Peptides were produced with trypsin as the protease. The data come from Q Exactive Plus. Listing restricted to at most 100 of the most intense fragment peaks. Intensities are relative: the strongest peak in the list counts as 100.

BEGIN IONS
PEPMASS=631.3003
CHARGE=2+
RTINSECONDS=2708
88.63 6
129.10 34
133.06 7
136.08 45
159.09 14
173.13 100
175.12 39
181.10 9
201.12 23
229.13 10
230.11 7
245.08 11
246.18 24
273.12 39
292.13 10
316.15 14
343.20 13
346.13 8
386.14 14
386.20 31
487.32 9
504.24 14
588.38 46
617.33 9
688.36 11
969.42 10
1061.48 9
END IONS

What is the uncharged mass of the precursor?
In daltons, 1260.586, from (m/z − 1.00728) × 2.

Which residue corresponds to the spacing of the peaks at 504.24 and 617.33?
Peak-to-peak difference 113.09; matches leucine or isoleucine (L/I), residue mass 113.08.

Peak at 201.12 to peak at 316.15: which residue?
A gap of 115.03 fits aspartate (D), residue mass 115.03.

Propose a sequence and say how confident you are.
#1 SLDEEAIKENN, 99%

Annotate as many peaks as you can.
133.06 y1 +N, 504.24 y4 +KEN, 617.33 y5 +I, 688.36 y6 +A, 1061.48 y9 +DEE, 201.12 b2 +SL, 316.15 b3 +D, 173.13 a2

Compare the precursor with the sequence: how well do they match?
The theoretical value, m/z 631.2990, yields a relative error of +2.1 ppm.

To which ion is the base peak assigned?
The ion a2 gives the peak at m/z 173.13; it corresponds to the first 2 residues (SL), charge 1+, minus CO.

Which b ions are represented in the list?
b2 and b3.

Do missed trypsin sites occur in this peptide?
1 left uncut: after K8.